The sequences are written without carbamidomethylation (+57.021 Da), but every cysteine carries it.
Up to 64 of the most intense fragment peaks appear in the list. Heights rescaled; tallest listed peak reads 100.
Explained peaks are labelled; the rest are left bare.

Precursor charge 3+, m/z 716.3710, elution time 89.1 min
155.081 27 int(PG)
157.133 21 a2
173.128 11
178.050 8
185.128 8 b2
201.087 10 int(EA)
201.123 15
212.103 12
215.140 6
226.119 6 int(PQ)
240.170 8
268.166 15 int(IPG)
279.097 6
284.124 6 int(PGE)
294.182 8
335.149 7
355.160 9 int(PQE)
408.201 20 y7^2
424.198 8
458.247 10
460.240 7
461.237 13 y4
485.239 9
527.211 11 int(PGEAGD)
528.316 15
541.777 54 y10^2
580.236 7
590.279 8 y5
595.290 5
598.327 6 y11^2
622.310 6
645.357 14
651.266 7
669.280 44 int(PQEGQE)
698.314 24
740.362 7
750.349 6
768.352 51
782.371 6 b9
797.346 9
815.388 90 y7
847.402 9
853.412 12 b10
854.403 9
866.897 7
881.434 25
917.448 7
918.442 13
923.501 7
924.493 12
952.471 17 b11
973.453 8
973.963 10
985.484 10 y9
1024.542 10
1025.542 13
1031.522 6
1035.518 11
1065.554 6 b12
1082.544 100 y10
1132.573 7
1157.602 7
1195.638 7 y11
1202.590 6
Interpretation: AIPGEAGDAAVLPGLPQEGQEK
Confidence: probable
Calculated monoisotopic mass: 2146.0906 Da; Precursor mass error: +0.3 ppm; Explained intensity: 54%; Bond coverage: 9 of 21; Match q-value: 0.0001; Neutral mass: 2146.091 Da; Order not fixed by the main ion series: A1-I2, P3-A9, G14-L15, P16-Q17, G19-K22

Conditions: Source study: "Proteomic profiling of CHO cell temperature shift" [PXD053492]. The specimen is from Cricetulus griseus. The study asks how lowering culture temperature changes the proteome of a monoclonal antibody-producing CHO-K1 cell line. Shake-flask cultures were grown at 37 °C, and after 48 h some flasks were shifted to 31 °C while the others stayed at 37 °C. Cells were sampled for label-free LC-MS/MS proteomics. Experimental condition: strain: CHO-K1 (monoclonal antibody producing); material: cells; medium: SFM-II; treatment: 37 °C (no shift). Digestion was done with trypsin. The fragmentation method was HCD, and the measurements were made on Orbitrap Eclipse.